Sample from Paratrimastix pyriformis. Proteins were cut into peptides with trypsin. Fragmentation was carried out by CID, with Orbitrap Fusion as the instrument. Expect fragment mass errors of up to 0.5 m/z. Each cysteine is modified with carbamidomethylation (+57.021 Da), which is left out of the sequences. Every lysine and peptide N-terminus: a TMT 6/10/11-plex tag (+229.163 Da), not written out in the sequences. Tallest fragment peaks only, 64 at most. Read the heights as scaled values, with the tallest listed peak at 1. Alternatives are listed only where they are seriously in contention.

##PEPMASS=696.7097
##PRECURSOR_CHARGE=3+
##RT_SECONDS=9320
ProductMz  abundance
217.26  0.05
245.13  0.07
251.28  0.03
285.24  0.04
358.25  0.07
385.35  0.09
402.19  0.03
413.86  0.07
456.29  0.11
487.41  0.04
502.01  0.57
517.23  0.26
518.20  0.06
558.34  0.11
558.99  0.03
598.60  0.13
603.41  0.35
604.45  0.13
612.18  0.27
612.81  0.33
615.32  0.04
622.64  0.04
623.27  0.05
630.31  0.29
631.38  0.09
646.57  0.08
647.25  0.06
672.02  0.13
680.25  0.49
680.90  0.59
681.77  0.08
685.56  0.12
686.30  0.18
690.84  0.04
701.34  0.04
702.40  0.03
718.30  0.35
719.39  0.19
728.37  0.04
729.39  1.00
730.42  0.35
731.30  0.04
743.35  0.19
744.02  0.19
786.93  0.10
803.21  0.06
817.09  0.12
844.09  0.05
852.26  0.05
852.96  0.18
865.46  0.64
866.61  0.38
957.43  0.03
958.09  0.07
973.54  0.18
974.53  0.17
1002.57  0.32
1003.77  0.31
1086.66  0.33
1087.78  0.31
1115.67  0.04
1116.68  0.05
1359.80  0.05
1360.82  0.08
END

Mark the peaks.
385.35 → y(3)+
456.29 → y(4)+
603.41 → y(5)+
718.30 → y(6)+
865.46 → y(7)+
1002.57 → y(8)+
502.01 → y(8)++
1115.67 → y(9)+
558.34 → y(9)++
1359.80 → y(11)+
680.25 → y(11)++
786.93 → y(13)++
402.19 → b(2)+
517.23 → b(3)+
630.31 → b(4)+
729.39 → b(5)+
973.54 → b(7)+
1086.66 → b(8)+
612.81 → b(9)++
686.30 → b(10)++
743.35 → b(11)++
817.09 → b(12)++
957.43 → b(15)++
690.84 → p-H2O+++
518.20 → b(3)+ 13C
604.45 → y(5)+ 13C
631.38 → b(4)+ 13C
719.39 → y(6)+ 13C
730.42 → b(5)+ 13C
866.61 → y(7)+ 13C

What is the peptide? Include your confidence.
GDDLVPFLHFDFAPIR [0.99]

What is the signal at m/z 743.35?
The identity of the m/z 743.35 peak is b(11)++: the first 11 residues (GDDLVPFLHFD), charge 2+.

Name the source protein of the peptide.
Glycosyl hydrolase family 13 catalytic domain-containing protein (PAPYR_4232, A0ABQ8UQ42), residues 164 to 179.

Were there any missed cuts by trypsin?
There are none.

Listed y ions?
y3, y4, y5, y6, y7, y8, y9, y11 and y13.